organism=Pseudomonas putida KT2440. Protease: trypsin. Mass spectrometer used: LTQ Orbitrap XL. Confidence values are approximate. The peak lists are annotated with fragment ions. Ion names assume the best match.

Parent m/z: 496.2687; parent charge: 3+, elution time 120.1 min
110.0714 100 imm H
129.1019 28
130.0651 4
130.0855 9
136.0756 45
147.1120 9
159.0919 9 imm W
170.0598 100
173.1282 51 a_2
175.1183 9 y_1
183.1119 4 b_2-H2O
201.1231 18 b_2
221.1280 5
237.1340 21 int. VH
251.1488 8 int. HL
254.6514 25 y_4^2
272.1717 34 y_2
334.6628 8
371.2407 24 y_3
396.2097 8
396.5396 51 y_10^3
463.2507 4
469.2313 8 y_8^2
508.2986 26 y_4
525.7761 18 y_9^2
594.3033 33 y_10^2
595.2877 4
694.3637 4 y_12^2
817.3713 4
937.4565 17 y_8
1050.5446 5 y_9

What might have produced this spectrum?
VTVHLGEGWHVPR (prob. 0.99)